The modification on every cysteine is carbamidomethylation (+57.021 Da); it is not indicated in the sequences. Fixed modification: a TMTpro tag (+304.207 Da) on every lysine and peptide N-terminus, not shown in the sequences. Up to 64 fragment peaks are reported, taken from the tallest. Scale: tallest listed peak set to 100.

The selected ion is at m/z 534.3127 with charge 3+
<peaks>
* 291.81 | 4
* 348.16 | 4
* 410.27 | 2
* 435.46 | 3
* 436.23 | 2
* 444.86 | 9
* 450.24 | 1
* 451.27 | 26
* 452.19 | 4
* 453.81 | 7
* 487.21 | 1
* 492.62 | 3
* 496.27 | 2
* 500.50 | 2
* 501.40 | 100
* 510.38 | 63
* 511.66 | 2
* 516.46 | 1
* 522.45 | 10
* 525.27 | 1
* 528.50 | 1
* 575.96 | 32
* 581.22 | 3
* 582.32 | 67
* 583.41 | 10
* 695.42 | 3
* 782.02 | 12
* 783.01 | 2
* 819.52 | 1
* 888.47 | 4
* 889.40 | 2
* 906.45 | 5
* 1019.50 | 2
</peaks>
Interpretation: ALENSSIMK
How sure: 99%
Chemical formula: C57[13C]14H123N13[15N]4O21S
Monoisotopic mass: 1599.9151 Da
Error: +0.7 ppm
Cleavages seen: 4 of 8
From protein: Proline dehydrogenase 1, mitochondrial (Prodh, Q9WU79)
Position in protein: 564-572
Organism: Mus musculus
Neutral mass: 1599.916 Da
Order not shown by the fragments: A1-N4
Peak identities: 451.27 y1+ | 582.32 y2+ | 291.81 y2++ | 695.42 y3+ | 435.46 y5++ | 906.45 b6+ | 453.81 b6++ | 1019.50 b7+ | 510.38 b7++ | 575.96 b8++ | 888.47 b6-H2O+ | 444.86 b6-H2O++ | 501.40 b7-H2O++ | 452.19 y1+ isotope | 583.41 y2+ isotope

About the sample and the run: The sample under study is from Mus musculus. Recorded for this sample: material: liver; mixed channels: liver from 8 mouse strains (129S1/SvImJ, A/J, C57BL/6J, CAST/EiJ, NOD/ShiLtJ, NZO/HlLtJ, PWK/PhJ, WSB/EiJ). Enzyme: trypsin. The fragmentation method was CID, and the measurements were made on Orbitrap Eclipse. The fragment scans are low resolution (about ±0.5 m/z).